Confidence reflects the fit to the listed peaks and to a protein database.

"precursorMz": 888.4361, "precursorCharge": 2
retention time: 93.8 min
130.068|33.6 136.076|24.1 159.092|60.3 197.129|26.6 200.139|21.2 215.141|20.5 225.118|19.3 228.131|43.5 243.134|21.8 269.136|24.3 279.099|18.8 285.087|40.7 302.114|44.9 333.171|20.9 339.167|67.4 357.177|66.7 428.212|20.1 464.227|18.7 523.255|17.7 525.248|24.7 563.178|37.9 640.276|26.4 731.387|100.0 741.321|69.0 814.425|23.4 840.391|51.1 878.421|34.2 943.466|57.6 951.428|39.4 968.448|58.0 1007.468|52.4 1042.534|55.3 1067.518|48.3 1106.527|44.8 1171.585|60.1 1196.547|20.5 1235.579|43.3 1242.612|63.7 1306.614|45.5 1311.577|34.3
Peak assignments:
* 215.141 = a_2
* 243.134 = b_2
* 339.167 = b_3-H2O
* 357.177 = b_3
* 428.212 = int(NLAE)
* 464.227 = y_4
* 731.387 = y_7
* 814.425 = y_8-CH4SO
* 878.421 = y_8
* 943.466 = y_9-CH4SO
* 1007.468 = y_9
* 1042.534 = y_10-CH4SO
* 1106.527 = y_10
* 1171.585 = y_11-CH4SO
* 1235.579 = y_11
* 1242.612 = y_12-CH4SO
* 1306.614 = y_12
Sequence: EINLAEVEM[+15.9949]PGLMSAR [99%]
Mods: oxidation on M9
Error: -1.0 ppm
Cleavages seen: 9 of 15
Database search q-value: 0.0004
Source protein: Adenosylhomocysteinase (GSPATT00004317001, A0BCF6)
Protein's organism: Paramecium tetraurelia
Neutral mass: 1774.858 Da
Order taken from the database: E1-I2, P10-L12, M13-R16
Likely co-fragmented peptide: WDYDEVQVTDQCFK, charge 2, m/z 888.38; its peaks: b_2 302.114, y_4 525.248, y_5 640.276, y_6 741.321, y_7 840.391, y_8 968.448, y_9 1067.518

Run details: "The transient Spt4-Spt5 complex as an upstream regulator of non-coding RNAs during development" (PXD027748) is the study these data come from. Material from Paramecium tetraurelia was analysed. Sample details: material: whole-cell extract; time: beginning of sexual cycle (meiosis); medium: WGP medium, then starved; extract: anti-FLAG immunoprecipitate. Proteins were cut into peptides with trypsin. MS used: Q Exactive.